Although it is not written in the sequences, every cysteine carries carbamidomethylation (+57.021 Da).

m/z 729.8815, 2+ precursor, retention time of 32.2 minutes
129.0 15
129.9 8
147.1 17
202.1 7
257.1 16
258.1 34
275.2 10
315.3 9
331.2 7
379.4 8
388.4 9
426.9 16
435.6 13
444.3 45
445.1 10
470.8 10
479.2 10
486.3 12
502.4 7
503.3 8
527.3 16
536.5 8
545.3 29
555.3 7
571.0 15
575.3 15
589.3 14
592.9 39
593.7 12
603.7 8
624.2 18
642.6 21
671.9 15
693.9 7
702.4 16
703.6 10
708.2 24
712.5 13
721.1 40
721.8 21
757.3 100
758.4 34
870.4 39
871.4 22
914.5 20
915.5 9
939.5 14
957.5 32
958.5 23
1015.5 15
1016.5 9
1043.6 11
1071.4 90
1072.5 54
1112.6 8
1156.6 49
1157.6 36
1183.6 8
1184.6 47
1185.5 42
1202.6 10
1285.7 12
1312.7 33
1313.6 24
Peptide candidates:
  TRADTPDISNLQK (0.99)
Chemical formula: C60H103N19O23
Theoretical neutral mass: 1457.7474 Da
Mass error: +0.7 ppm
Intensity explained: 70%
Bonds covered: 9 of 12
Protein: At3g13230 (At3g13230, Q9LTU6)
Protein's organism: Arabidopsis thaliana
Observed mass: 1457.748 Da
Annotated peaks:
mz,ion
147.1,y1
257.1,y2-H2O
258.1,b2
275.2,y2
379.4,b7 2+
388.4,y3
444.3,b4
445.1,b4 13C
502.4,y4
527.3,b5-H2O
545.3,b5
589.3,y5
592.9,b11 2+
624.2,b6-H2O
702.4,y6
721.1,p-H2O 2+
757.3,b7
758.4,b7 13C
870.4,b8
871.4,b8 13C
914.5,y8
915.5,y8 13C
939.5,b9-H2O
957.5,b9
958.5,b9 13C
1015.5,y9
1016.5,y9 13C
1071.4,b10
1072.5,b10 13C
1112.6,y10-H2O
1183.6,y11-H2O
1184.6,b11
1185.5,b11 13C
1312.7,b12
1313.6,b12 13C

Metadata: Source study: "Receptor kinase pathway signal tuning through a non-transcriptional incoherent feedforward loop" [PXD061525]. Sample organism: Arabidopsis thaliana. Sample conditions: treatment: CLE45 peptide; material: roots; dose: 20 nM; time: 3 h treatment; extract: anti-GFP immunoprecipitate, gel lane 15-250 kDa. Protease used: trypsin. Instrument = Orbitrap Fusion. Fragment tolerance: 0.5 m/z.